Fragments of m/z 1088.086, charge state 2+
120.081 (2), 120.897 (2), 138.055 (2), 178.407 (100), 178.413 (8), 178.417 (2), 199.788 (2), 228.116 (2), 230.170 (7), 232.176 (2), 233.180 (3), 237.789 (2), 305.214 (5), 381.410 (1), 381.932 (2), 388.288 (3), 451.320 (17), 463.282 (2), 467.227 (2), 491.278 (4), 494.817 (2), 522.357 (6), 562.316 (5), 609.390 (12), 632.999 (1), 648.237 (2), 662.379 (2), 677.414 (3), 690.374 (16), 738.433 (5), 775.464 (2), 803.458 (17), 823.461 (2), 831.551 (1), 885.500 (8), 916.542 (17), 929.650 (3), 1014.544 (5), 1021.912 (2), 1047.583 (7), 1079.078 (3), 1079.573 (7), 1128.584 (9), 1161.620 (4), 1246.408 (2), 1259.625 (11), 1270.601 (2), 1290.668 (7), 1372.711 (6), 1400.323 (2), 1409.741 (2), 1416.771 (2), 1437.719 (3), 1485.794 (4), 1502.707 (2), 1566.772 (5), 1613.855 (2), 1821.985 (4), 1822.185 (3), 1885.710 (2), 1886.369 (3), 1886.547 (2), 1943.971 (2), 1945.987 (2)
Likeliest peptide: [TMTpro]-GEAQLLMNEFESAK[TMTpro], very strong
Modifications: a TMTpro tag on the N-terminus and a TMTpro tag on K14
Elemental formula: C83[13C]14H157N19[15N]4O30S
Bonds covered: 12 of 13
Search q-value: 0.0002
Protein: Peptidyl-prolyl cis-trans isomerase FKBP5 (FKBP5, Q13451)
Interpreted peaks:
120.081 2 imm(F)
120.897 2 ?
138.055 2 ?
178.407 100 ?
178.413 8 ?
178.417 2 ?
199.788 2 ?
228.116 2 ?
230.170 7 ?
232.176 2 ?
233.180 3 ?
237.789 2 ?
305.214 5 tag ion
381.410 1 ?
381.932 2 ?
388.288 3 ?
451.320 17 y1
463.282 2 a2
467.227 2 ?
491.278 4 b2
494.817 2 ?
522.357 6 y2
562.316 5 b3
609.390 12 y3
632.999 1 ?
648.237 2 ?
662.379 2 a4
677.414 3 ?
690.374 16 b4
738.433 5 y4
775.464 2 a5
803.458 17 b5
823.461 2 ?
831.551 1 ?
885.500 8 y5
916.542 17 b6
929.650 3 ?
1014.544 5 y6
1021.912 2 ?
1047.583 7 b7
1079.078 3 precursor-H2O++
1079.573 7 precursor-NH3++
1128.584 9 y7
1161.620 4 b8
1246.408 2 ?
1259.625 11 y8
1270.601 2 ?
1290.668 7 b9
1372.711 6 y9
1400.323 2 ?
1409.741 2 ?
1416.771 2 ?
1437.719 3 ?
1485.794 4 y10
1502.707 2 ?
1566.772 5 b11
1613.855 2 y11
1821.985 4 ?
1822.185 3 ?
1885.710 2 ?
1886.369 3 ?
1886.547 2 ?
1943.971 2 ?
1945.987 2 ?

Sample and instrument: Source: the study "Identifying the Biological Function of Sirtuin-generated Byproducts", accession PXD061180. The sample originates from Homo sapiens. Experimental condition: strain: HCT116; material: cell lysate; extract: soluble fraction after 48-58 °C heat gradient; multiplexed treatments: water control, O-acetyl-ADP-ribose, ADP-ribose, nicotinamide, NAD, AMP (1 mM each). The sample was digested using trypsin. Instrument and fragmentation method: Orbitrap Fusion Lumos, HCD.